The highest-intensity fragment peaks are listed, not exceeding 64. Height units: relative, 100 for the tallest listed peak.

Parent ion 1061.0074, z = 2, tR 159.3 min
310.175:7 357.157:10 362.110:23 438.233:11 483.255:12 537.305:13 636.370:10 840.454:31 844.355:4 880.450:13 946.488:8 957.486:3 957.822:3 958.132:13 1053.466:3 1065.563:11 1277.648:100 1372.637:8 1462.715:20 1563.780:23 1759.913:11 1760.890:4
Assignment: SNC(cam)PVTGQPDWGSVVVQYK
Chance of being right: 0.99
Formula: C93H141N25O30S
Mass error: +0.3 ppm
Backbone bonds with an ion: 9 of 18
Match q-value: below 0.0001
Protein match: NADPH-dependent 7-cyano-7-deazaguanine reductase (queF, Q88KX9)
Species: Pseudomonas putida
Observed mass: 2120.000 Da
Ions assigned:
310.175 7 y2
357.157 10 int(C(cam)PV)
362.110 23 b3
438.233 11 y3
483.255 12 int(PVTGQ)
537.305 13 y4
636.370 10 y5
840.454 31 ?
844.355 4 b8
880.450 13 y16++
946.488 8 ?
957.486 3 ?
957.822 3 ?
958.132 13 ?
1053.466 3 ?
1065.563 11 y9
1277.648 100 y11
1372.637 8 ?
1462.715 20 y13
1563.780 23 y14
1759.913 11 y16
1760.890 4 ?

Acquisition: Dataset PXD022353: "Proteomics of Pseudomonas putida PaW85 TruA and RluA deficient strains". The sample analysed here came from Pseudomonas putida KT2440. Sample details: strain: PaW85 (KT2440 isogenic); material: whole cells; genotype: rluA deletion; medium: M9 glucose + casamino acids; time: mid-log phase. The digest was prepared with trypsin. Measured on LTQ Orbitrap XL.